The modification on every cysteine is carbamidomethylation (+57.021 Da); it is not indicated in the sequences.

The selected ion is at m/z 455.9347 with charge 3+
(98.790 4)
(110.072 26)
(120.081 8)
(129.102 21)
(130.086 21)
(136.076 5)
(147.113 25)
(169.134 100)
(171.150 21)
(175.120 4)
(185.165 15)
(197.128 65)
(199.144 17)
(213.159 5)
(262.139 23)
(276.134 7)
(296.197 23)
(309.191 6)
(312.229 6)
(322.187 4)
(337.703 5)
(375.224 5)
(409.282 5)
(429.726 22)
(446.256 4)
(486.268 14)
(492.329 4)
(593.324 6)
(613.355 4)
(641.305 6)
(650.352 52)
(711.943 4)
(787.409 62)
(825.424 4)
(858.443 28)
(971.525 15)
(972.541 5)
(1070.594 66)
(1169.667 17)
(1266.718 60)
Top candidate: VPVVLAHGFALDK
Posterior probability: 99%
Modifications: none
Cleavages seen: 12 of 12
From protein: MoaB/Mog domain-containing protein (BJF96_g2469, A0A2J8F088)
Location: 601-613
Residues the ladder does not order: none
Identified fragments:
- 110.07: imm H
- 120.08: imm F
- 129.10: y1-H2O
- 130.09: y1-NH3
- 147.11: y1
- 169.13: a2
- 171.15: internal VV-CO
- 185.17: internal VL-CO
- 197.13: b2
- 199.14: internal VV
- 213.16: internal VL
- 262.14: y2
- 276.13: internal GFA
- 296.20: b3
- 312.23: internal VVL
- 322.19: internal LAH
- 375.22: y3
- 409.28: internal PVVL
- 429.73: y8++
- 446.26: y4
- 486.27: y9++
- 593.32: y5
- 650.35: y6
- 787.41: y7
- 858.44: y8
- 971.53: y9
- 1070.59: y10
- 1169.67: y11
- 1266.72: y12

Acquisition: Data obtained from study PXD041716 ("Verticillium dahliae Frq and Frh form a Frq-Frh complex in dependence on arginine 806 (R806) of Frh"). organism=Verticillium dahliae JR2. Peptides were generated by digestion with trypsin. Which instrument? Q Exactive HF. Fragments with a clear isotope pattern were recalculated as singly charged ions.